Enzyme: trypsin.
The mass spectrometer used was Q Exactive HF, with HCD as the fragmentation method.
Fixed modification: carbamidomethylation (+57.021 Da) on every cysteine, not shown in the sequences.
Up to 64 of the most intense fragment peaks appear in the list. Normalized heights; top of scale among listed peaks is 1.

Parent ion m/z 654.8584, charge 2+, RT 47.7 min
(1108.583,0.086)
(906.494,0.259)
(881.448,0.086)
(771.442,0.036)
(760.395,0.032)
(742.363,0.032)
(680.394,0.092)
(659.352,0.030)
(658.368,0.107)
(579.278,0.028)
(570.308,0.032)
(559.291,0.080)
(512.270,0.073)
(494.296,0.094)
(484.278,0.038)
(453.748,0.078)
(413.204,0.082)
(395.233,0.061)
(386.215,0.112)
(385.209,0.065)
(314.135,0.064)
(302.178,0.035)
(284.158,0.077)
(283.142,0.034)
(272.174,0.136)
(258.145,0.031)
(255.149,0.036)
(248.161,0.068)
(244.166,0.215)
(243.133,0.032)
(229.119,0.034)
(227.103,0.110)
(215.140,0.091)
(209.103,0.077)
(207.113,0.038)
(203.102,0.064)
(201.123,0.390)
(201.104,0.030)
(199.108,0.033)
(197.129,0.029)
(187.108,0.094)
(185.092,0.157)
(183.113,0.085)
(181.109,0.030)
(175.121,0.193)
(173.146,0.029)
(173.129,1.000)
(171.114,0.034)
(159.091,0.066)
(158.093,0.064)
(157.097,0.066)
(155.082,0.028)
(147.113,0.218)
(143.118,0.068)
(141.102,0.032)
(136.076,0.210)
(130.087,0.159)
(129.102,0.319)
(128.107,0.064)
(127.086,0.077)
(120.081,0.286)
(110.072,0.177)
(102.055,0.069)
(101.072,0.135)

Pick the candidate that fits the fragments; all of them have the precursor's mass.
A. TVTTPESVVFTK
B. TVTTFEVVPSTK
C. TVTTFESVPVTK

The answer is A, TVTTPESVVFTK.

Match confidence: firm
Fragment ions:
* 102.055 = imm. E
* 120.081 = imm. F
* 129.102 = y1-H2O
* 130.087 = y1-NH3
* 147.113 = y1
* 171.114 = int. TP-CO
* 173.129 = a2
* 183.113 = b2-H2O
* 185.092 = int. TT-H2O
* 187.108 = int. SV
* 199.108 = int. TP
* 201.123 = b2
* 203.102 = int. TT
* 227.103 = int. PE
* 248.161 = y2
* 284.158 = b3-H2O
* 314.135 = int. PES
* 385.209 = b4-H2O
* 395.233 = y3
* 413.204 = int. PESV
* 453.748 = y8(2+)
* 494.296 = y4
* 512.270 = int. PESVV
* 680.394 = y6
* 906.494 = y8
* 1108.583 = y10